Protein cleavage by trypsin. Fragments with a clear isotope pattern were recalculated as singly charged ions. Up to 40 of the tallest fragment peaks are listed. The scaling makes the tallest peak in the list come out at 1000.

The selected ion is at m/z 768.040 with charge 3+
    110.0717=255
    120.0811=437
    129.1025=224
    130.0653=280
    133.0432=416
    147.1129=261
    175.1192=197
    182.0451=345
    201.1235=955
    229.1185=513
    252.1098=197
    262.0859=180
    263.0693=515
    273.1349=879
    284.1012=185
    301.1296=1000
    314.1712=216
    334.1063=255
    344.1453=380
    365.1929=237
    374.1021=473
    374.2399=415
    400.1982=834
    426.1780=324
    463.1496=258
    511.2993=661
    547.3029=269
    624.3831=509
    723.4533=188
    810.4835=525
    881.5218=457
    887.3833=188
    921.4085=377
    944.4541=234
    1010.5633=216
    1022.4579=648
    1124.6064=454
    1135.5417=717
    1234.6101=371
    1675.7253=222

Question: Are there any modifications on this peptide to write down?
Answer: Yes, namely oxidation on M4 and carbamidomethylation on C9.

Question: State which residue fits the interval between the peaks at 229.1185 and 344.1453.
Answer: Observed difference: 115.0268. Matching residue: aspartate (D). Residue mass: 115.0269.

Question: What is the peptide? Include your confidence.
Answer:
#1 VEDM[+15.9949]AELTC[+57.0215]LNEASVLHNIK, near certain, 99%

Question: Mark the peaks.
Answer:
147.1129,y1
374.2399,y3
511.2993,y4
624.3831,y5
723.4533,y6
810.4835,y7
881.5218,y8
1010.5633,y9
1124.6064,y10
229.1185,b2
344.1453,b3
129.1025,y1-H2O
887.3833,b8-H2O
201.1235,a2
314.1712,int(AEL)
334.1063,int(DM[+15.9949]A)
365.1929,int(LHN)
463.1496,int(EDM[+15.9949]A)
110.0717,imm. H
133.0432,imm. C(cam)

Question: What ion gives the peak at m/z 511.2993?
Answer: m/z 511.2993 is labelled y4, which refers to the last 4 residues (HNIK), charge 1+.